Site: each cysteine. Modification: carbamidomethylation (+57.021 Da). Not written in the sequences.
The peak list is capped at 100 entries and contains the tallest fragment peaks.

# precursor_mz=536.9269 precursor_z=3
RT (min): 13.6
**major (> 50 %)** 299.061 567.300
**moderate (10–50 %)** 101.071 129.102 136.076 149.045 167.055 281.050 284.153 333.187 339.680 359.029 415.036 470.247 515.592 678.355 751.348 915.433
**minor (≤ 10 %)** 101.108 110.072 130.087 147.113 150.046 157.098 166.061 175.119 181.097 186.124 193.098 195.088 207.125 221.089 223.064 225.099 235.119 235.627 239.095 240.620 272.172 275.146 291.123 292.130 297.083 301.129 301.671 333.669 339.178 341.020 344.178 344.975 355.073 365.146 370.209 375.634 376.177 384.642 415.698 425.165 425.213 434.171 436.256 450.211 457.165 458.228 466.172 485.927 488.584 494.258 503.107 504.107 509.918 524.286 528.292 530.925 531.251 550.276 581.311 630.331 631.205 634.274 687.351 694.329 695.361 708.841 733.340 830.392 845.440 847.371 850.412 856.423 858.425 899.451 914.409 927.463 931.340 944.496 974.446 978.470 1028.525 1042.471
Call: KGTM[+15.9949]M[+15.9949]IGYQPHGTR
Estimated probability: 99%
Modified residues: oxidation on M4 and oxidation on M5
Calculated mass: 1607.7548 Da
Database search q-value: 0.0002
Organism: Mus musculus
Precursor neutral mass: 1607.759 Da
Residues whose order the peaks leave open: K1-G2, T3-M5, G12-T13
Ions assigned: 101.071 is imm(Q) | 101.108 is a1 | 110.072 is imm(H) | 136.076 is imm(Y) | 175.119 is y1 | 186.124 is b2 | 235.627 is y4²⁺ | 275.146 is y5-H2O²⁺ | 284.153 is y5²⁺ | 291.123 is b5²⁺ | 333.187 is y3 | 339.178 is y6-H2O²⁺ | 370.209 is b4-CH4SO | 376.177 is b7²⁺ | 458.228 is y8²⁺ | 470.247 is y4 | 515.592 is p-CH4SO³⁺ | 530.925 is p-H2O³⁺ | 531.251 is p-NH3³⁺ | 550.276 is y5-NH3 | 567.300 is y5 | 630.331 is b6-CH4SO | 687.351 is b7-CH4SO | 694.329 is b6 | 695.361 is y6 | 733.340 is b7-H2O | 751.348 is b7 | 850.412 is b8-CH4SO | 858.425 is y7 | 914.409 is b8 | 915.433 is y8 | 978.470 is b9-CH4SO | 1028.525 is y9 | 1042.471 is b9

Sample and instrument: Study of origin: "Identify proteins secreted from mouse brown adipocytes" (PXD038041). The specimen is from Mus musculus. Sample details: strain: immortalized brown preadipocytes; material: conditioned medium of differentiated brown adipocytes; medium: serum-free medium, 24 h; extract: 3-kDa concentrated secreted proteins, in-gel tryptic digest. Cleavage enzyme: trypsin. Note that the instrument was Q Exactive.